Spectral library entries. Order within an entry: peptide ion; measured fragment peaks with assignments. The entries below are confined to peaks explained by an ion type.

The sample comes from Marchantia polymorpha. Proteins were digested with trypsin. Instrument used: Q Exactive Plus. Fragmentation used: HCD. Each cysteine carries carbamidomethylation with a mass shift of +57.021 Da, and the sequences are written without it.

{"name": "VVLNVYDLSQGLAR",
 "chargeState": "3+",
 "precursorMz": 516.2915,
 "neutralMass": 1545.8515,
 "mz_array": [101.071, 136.075, 158.092, 171.112, 171.149, 173.128, 175.118, 183.112, 186.123, 199.144, 200.140, 201.123, 213.159, 214.118, 216.098, 228.134, 229.132, 246.155, 272.662, 279.097, 307.664, 312.228, 327.202, 359.239, 378.164, 399.235, 409.244, 416.260, 426.270, 492.205, 497.342, 508.312, 525.338, 527.292, 544.319, 613.339, 614.322, 631.351, 744.434, 803.425, 841.444, 842.435, 859.459, 1004.510, 1022.523, 1121.597],
 "intensity_array": [107, 576, 51, 37, 595, 58, 259, 49, 164, 418, 38, 110, 39, 119, 95, 397, 74, 158, 41, 143, 52, 71, 253, 102, 57, 43, 45, 999, 296, 68, 72, 74, 290, 195, 585, 50, 91, 755, 224, 173, 43, 36, 266, 37, 194, 58],
 "label": ["imm. Q", "imm. Y", "y1-NH3", "internal GL", "a2", "internal LS-CO", "y1", "internal LS-H2O", "internal NV-CO", "b2", "internal LN-CO", "internal LS", "internal VL", "internal NV", "internal SQ", "internal LN", "y2-NH3", "y2", "y5(2+)", "internal YD", "y6-NH3(2+)", "b3", "internal VLN", "y3", "internal VYD", "y4-NH3", "b4-NH3", "y4", "b4", "internal NVYD", "a5", "b5-NH3", "b5", "y5-NH3", "y5", "y6-H2O", "y6-NH3", "y6", "y7", "b7", "y8-H2O", "y8-NH3", "y8", "y9-H2O", "y9", "y10"]}
Match probability: 99%

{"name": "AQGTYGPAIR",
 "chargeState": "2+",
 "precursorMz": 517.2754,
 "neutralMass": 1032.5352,
 "mz_array": [101.071, 136.076, 172.108, 175.119, 183.076, 200.102, 240.097, 257.123, 340.161, 456.292, 472.749, 513.314, 676.376, 777.426, 816.436, 834.445, 945.478],
 "intensity_array": [67, 96, 41, 156, 324, 443, 36, 80, 28, 143, 95, 330, 291, 118, 112, 999, 99],
 "label": ["imm. Q", "imm. Y", "a2", "y1", "b2-NH3", "b2", "b3-NH3", "b3", "b4-H2O", "y4", "y9-H2O(2+)", "y5", "y6", "y7", "y8-H2O", "y8", "y9-NH3"]}
Match probability: 99%